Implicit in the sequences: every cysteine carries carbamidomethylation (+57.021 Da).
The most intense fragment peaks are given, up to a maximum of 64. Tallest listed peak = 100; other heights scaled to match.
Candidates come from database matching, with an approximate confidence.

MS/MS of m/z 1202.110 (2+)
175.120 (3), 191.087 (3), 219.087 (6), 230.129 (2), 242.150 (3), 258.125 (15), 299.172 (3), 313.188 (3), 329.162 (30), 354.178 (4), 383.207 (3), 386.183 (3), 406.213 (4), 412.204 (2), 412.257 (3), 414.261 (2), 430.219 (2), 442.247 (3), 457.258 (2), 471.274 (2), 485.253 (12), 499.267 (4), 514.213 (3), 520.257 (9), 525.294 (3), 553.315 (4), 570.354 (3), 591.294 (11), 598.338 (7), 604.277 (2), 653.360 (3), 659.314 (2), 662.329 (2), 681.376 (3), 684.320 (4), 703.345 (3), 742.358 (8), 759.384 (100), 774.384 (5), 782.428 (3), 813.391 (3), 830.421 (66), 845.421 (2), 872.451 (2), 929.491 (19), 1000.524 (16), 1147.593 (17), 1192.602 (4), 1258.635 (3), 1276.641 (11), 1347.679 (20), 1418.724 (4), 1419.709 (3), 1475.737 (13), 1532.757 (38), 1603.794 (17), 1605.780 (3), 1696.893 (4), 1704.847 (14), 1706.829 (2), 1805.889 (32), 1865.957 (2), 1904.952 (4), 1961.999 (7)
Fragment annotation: 406.21 (y3 +CVK), 520.26 (y4 +N), 591.29 (y5 +A), 662.33 (y6 +A), 759.38 (y7 +P), 830.42 (y8 +A), 929.49 (y9 +V), 1000.52 (y10 +A), 1147.59 (y11 +F), 1276.64 (y12 +E), 1347.68 (y13 +A), 1418.72 (y14 +A), 1475.74 (y15 +G), 1532.76 (y16 +G), 1603.79 (y17 +A), 1704.85 (y18 +T), 1805.89 (y19 +T), 1904.95 (y20 +V), 1962.00 (y21 +G), 258.13 (b2 +WA), 329.16 (b3 +A), 442.25 (b4 +I), 499.27 (b5 +G), 598.34 (b6 +V), 742.36 (y7-NH3), 813.39 (y8-NH3), 1258.64 (y12-H2O), 681.38 (b7-H2O), 782.43 (b8-H2O), 1865.96 (b21-H2O), 230.13 (a2), 471.27 (a5), 242.15 (int(AIG)), 313.19 (int(AAIG)), 354.18 (int(PAAN)), 514.21 (int(PAANC))
Match: WAAIGVTTAGGAAEFAVAPAANCVK, 98%
PTMs: only the fixed ones; Molecular formula: C107H167N29O32S; Intensity explained: 84%; Bond coverage: 21 of 24; Protein match: 2-deoxy-scyllo-inosamine dehydrogenase (SRIMR7_38210, A0ABY3ZD03); Position in protein: 105-129; Order not shown by the fragments: W1-A2, C23-K25

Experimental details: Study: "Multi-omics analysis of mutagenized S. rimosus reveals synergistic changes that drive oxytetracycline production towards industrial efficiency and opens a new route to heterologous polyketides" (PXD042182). Sampled organism(s): Streptomyces rimosus subsp. rimosus. Sample conditions: material: cells. Proteins were cut into peptides with trypsin. These spectra were measured on Q Exactive HF. Note that fragments of known charge are reported as if singly charged.